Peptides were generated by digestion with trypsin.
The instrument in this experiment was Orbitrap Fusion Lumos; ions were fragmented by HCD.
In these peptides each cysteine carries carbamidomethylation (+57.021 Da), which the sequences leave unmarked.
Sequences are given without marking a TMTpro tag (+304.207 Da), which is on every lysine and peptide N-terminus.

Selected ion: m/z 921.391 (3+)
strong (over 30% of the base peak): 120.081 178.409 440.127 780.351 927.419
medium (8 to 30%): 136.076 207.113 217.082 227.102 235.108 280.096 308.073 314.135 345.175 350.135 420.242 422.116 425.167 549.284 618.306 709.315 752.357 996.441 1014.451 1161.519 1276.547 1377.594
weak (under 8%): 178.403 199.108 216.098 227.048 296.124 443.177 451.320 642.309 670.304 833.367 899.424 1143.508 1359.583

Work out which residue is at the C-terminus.
Asparagine [N].

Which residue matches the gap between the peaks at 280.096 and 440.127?
The gap is 160.031, which matches cysteine (C) with carbamidomethylation, residue mass 160.031.

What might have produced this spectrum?
- DECAFSFDTPESEGGLYICM(+15.99)N	firm, 99%

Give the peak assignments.
  780.351 b4
  120.081 imm F
  440.127 y3
  927.419 b5
  280.096 y2
  1014.451 b6
  1276.547 b8
  709.315 b3
  996.441 b6-H2O
  1377.594 b9
  308.073 int. CM(+15.99)
  227.102 int. PE
  217.082 int. DT
  752.357 a4
  549.284 b2
  314.135 int. DTP
  422.116 y3-H2O
  420.242 b1
  136.076 imm Y
  207.113 int. FS-CO
  350.135 int. SFD
  1161.519 b7
  235.108 int. FS
  899.424 a5
  443.177 int. DTPE
  216.098 y2-CH4SO
  296.124 int. DTP-H2O
  1143.508 b7-H2O
  199.108 int. TP
  1359.583 b9-H2O

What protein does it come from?
Ubiquitin carboxyl-terminal hydrolase 5 (USP5, P45974), residues 28 to 48.

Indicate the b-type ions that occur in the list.
b1, b2, b3, b4, b5, b6, b7, b8 and b9.

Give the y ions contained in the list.
y2 and y3.